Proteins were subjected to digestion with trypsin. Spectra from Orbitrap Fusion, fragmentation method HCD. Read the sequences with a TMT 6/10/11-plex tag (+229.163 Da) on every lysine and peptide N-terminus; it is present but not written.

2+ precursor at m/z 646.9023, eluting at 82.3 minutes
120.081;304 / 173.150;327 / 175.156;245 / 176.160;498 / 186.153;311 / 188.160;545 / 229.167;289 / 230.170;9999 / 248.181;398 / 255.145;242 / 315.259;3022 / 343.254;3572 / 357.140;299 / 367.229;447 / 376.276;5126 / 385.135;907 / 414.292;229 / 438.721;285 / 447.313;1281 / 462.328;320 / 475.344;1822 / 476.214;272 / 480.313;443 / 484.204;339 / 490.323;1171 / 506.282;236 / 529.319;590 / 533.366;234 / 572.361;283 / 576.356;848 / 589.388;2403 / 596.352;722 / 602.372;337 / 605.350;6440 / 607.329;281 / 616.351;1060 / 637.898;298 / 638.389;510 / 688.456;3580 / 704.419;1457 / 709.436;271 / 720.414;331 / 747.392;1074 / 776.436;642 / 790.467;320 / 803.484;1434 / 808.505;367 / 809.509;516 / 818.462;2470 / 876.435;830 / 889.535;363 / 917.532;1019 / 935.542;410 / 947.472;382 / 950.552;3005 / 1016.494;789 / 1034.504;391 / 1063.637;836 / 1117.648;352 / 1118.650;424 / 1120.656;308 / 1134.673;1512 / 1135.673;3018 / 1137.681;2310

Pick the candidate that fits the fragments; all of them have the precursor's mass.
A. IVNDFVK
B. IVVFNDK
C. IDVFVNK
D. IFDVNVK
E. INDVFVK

D: IFDVNVK.

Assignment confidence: 99%
Peak identities: 120.081 [imm F]; 230.170 [whole tag]; 315.259 [a1]; 343.254 [b1]; 376.276 [y1]; 462.328 [a2]; 475.344 [y2]; 476.214 [FDVN internal]; 490.323 [b2]; 572.361 [y3-NH3]; 589.388 [y3]; 605.350 [b3]; 637.898 [precursor-H2O(2+)]; 638.389 [precursor-NH3(2+)]; 688.456 [y4]; 704.419 [b4]; 790.467 [a5]; 803.484 [y5]; 818.462 [b5]; 889.535 [a6]; 917.532 [b6]; 950.552 [y6]